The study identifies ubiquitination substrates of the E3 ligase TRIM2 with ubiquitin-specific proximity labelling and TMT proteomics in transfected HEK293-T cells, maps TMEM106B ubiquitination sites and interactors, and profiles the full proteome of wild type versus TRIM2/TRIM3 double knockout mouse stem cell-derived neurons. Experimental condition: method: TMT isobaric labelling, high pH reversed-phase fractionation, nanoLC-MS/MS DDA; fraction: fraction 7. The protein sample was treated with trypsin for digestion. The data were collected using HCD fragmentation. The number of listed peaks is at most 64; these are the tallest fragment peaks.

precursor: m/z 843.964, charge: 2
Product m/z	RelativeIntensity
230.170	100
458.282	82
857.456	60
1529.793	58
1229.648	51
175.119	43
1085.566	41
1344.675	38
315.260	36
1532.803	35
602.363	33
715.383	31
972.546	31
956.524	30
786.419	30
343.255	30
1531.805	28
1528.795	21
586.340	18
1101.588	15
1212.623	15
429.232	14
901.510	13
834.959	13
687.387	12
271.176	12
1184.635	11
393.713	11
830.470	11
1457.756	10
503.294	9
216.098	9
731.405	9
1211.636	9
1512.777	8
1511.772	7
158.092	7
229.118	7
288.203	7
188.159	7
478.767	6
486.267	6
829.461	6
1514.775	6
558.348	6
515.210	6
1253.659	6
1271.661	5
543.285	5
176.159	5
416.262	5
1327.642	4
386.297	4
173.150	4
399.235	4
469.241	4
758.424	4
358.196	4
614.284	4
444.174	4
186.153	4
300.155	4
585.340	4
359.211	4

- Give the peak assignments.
  158.092: y1-NH3; 175.119: y1; 216.098: int. SQ; 229.118: int. VE; 230.170: whole tag; 271.176: y2-NH3; 288.203: y2; 300.155: int. AVE; 315.260: a1; 343.255: b1; 399.235: y3-NH3; 416.262: y3; 444.174: int. DQEA; 458.282: b2; 486.267: y4-NH3; 503.294: y4; 558.348: a3; 585.340: y5-NH3; 586.340: b3; 602.363: y5; 687.387: a4; 715.383: b4; 731.405: y6; 758.424: a5; 786.419: b5; 829.461: a6; 830.470: y7; 834.959: precursor-H2O++; 857.456: b6; 901.510: y8; 956.524: b7; 972.546: y9; 1085.566: b8; 1101.588: y10; 1184.635: b9; 1211.636: y11-H2O; 1212.623: y11-NH3; 1229.648: y11; 1253.659: b10-H2O; 1271.661: b10; 1327.642: y12-NH3; 1344.675: y12

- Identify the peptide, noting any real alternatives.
  (tmt)-IDQEAAVEVSQLR (prob. 99%)

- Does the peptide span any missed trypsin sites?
  Missed cleavages: none.

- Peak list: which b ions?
  b1, b2, b3, b4, b5, b6, b7, b8, b9 and b10.